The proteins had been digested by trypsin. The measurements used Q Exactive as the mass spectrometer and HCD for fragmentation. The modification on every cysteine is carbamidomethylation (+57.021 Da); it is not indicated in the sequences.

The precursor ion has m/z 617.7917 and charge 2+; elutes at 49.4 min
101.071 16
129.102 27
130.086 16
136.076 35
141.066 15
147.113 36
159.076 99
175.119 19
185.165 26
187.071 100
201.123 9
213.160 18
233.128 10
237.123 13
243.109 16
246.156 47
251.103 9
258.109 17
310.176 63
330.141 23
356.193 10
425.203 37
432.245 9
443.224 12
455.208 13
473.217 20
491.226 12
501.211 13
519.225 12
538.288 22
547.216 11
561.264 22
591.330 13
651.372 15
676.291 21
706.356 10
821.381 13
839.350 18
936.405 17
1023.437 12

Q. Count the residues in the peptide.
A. It contains 11 residues.

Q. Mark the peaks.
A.
ion	m/z
b2	187.071
a2	159.076
y2	246.156
y1	175.119
immonium Q	101.071
y7	821.381
y5	591.330
y6	706.356

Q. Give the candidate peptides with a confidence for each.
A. ADVQDDMTIAR, probability 0.99

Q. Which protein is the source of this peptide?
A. aldehyde dehydrogenase (NAD(+)) (Q4QPQ0), residues 450 to 460; the same sequence is also encoded elsewhere (other genes: 1).

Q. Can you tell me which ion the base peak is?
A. The peak at m/z 187.071 is assigned to b2, which represents the first 2 residues (AD), charge 1+.

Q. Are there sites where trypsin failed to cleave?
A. Missed cleavages: none.

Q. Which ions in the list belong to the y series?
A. y1, y2, y5, y6 and y7.